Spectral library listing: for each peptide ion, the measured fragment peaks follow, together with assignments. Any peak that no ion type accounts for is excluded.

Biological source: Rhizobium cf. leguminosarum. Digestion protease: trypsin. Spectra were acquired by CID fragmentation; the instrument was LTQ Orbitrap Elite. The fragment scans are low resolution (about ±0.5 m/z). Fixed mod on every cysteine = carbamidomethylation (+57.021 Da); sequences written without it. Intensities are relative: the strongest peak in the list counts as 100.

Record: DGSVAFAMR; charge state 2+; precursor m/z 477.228
259.91	11	b3
305.99	8	y2
341.01	35	b4-H2O
359.02	16	b4 or y3-H2O
377.03	54	y3
412.10	11	b5-H2O
419.73	24	y8^2+
430.03	21	b5
468.10	100	p-H2O^2+
524.17	47	y4
559.18	8	b6-H2O
577.19	9	b6
595.20	90	y5
694.35	18	y6
838.53	9	y8
Reliability: 99%

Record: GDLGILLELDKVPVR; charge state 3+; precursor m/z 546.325
285.92	4	b3
325.08	11	b4-H2O
343.01	5	b4
371.15	26	y3
372.08	6	y3 M+1
413.60	4	y7^2+
438.10	11	b5-H2O
439.10	3	b5-H2O M+1
456.05	20	b5
457.07	7	b5 M+1
470.12	3	y4
478.13	13	y8^2+
488.92	35	y13^3+
534.76	26	y9^2+
569.21	9	b6
570.19	3	b6 M+1
584.20	16	b11^2+
591.27	100	y10^2+
633.77	32	b12^2+
647.86	24	y11^2+
676.36	72	y12^2+
732.93	24	y13^2+
811.42	3	b8
1167.49	11	b11
Reliability: 99%

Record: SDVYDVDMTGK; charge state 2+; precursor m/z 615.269
202.84	6	b2
301.92	25	b3
304.99	6	y3
419.03	6	y4-NH3
436.04	7	y4
447.03	3	b4-H2O
465.03	12	b4
514.10	30	y9^2+
551.15	27	y5
562.02	5	b5-H2O
580.04	13	b5
580.97	3	b5 M+1
606.12	22	p-H2O^2+
650.18	24	y6
661.16	4	b6-H2O
679.17	18	b6
680.07	3	b6 M+1
765.20	68	y7
766.18	11	y7 M+1
794.20	5	b7
907.20	2	b8-H2O
910.31	3	y8-H2O
925.37	14	b8
926.38	5	b8 M+1
928.29	100	y8
929.23	13	y8 M+1
1026.29	6	b9
1027.37	27	y9
1028.30	5	y9 M+1
Reliability: 99%

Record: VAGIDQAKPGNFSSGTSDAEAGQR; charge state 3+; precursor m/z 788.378
360.08	9	y3
431.10	22	y4
560.20	19	y5
584.21	9	b6
613.21	10	y6-H2O
631.27	23	y6
638.20	12	b7-NH3
655.22	26	b7
656.28	9	b7 M+1
746.23	25	y7
747.26	12	y7 M+1
765.85	11	b16^2+
833.28	36	y8
834.35	19	y8 M+1
854.93	33	y17^2+
890.34	18	y18^2+
934.36	20	y9
954.87	13	y19^2+
966.88	10	b20^2+
991.39	31	y10
992.38	8	y10 M+1
1012.45	100	y20^2+
1068.47	8	y21^2+
1078.46	24	y11
1079.37	14	y11 M+1
1097.02	26	y22^2+
1133.00	9	y23^2+
1165.52	17	y12
1166.47	12	y12 M+1
Reliability: 99%

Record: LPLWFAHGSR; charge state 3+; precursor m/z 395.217
337.96	2	y6^2+
357.48	100	y9^3+
430.58	11	y7^2+
487.10	36	y8^2+
535.61	47	y9^2+
674.26	2	y6
675.26	1	y6 M+1
Reliability: 99%

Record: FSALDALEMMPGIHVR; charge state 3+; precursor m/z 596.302
206.83	11	a2
216.89	10	b2-H2O
234.91	15	b2
287.92	12	b3-H2O
339.56	22	y6^2+
405.16	7	y7^2+
411.03	7	y3
470.66	5	y8^2+
534.03	8	b5
535.19	11	y9^2+
605.10	6	b6
627.19	19	y11^2+
678.21	65	y6
679.19	24	y6 M+1
684.70	44	y12^2+
718.14	4	b7
741.85	33	y13^2+
776.80	100	y14^2+
809.29	7	y7
820.33	35	y15^2+
829.35	6	b8-H2O
847.29	10	b8
978.30	13	b9
979.30	9	b9 M+1
1109.27	5	b10
Reliability: 99%